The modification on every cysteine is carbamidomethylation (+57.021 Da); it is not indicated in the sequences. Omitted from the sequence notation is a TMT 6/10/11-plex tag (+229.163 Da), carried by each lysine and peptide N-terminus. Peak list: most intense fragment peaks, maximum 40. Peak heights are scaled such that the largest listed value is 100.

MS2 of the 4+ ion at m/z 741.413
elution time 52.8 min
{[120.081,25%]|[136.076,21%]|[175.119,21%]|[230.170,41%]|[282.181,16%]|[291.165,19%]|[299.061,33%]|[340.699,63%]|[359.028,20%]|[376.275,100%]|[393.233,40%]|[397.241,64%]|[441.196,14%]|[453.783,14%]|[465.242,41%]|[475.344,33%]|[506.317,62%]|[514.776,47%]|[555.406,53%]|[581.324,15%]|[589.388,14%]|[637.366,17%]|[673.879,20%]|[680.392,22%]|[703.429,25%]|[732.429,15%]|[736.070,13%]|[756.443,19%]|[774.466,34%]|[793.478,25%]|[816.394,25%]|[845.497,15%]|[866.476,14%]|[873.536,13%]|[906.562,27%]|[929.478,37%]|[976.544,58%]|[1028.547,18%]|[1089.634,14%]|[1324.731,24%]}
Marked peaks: 376.28 is y1, 475.34 is y2, 589.39 is y3, 703.43 is y4, 774.47 is y5, 873.54 is y6, 581.32 is b3, 291.17 is b3²⁺, 680.39 is b4, 340.70 is b4²⁺, 793.48 is b5, 397.24 is b5²⁺, 906.56 is b6, 453.78 is b6²⁺, 673.88 is b10²⁺, 866.48 is b14²⁺, 441.20 is int. PLDD, 230.17 is intact tag
First choice: N(deam)HVVILPLDDLSNAASEAVANNVK
ID confidence: probable, 95%
Close rivals: nothing close
Molecular formula: C124[13C]8H218N32[15N]2O42; Explained intensity: 47%; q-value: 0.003; Stretches of unproven order: N1-V3, P7-D10, L11-A14, A15-A18

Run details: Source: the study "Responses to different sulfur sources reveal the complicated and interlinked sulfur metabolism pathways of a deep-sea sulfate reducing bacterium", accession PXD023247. The sample was taken from Oceanidesulfovibrio marinus. Conditions of this sample: run type: fraction series; strain: CS1; material: cells. Cleavage enzyme: trypsin. Precursors were fragmented using HCD; instrument: Q Exactive Plus.